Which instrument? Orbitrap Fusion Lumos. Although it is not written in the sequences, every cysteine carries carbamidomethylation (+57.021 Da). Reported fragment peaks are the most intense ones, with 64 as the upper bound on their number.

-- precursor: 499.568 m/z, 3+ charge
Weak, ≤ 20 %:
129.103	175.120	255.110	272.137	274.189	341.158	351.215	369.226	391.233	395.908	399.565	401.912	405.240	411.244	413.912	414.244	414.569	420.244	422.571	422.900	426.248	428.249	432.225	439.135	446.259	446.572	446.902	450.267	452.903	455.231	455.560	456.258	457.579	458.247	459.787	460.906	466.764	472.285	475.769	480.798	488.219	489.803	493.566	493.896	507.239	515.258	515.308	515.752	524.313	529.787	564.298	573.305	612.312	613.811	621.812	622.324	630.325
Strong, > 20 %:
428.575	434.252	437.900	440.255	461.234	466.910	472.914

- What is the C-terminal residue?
  R, that is, arginine.

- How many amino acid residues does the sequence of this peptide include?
  Residue count: 11.

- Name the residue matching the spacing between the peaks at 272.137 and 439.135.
  The residue matching the gap of 166.998 is serine (S) with phosphorylation, residue mass 166.998.

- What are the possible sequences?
  DRS(ph)PLRRS(ph)PPR
Chance of being right: 0.99

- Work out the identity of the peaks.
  {"175.12": "y1", "255.11": "b2-NH3", "272.14": "b2", "341.16": "b3-H3PO4", "351.22": "y3-H2O", "369.23": "y3", "439.14": "b3", "461.23": "y10(3+)", "466.91": "precursor-H3PO4(3+)", "480.80": "y8-H3PO4(2+)", "493.57": "precursor-H2O(3+)", "493.90": "precursor-NH3(3+)", "515.75": "b8-H3PO4(2+)", "529.79": "y8(2+)"}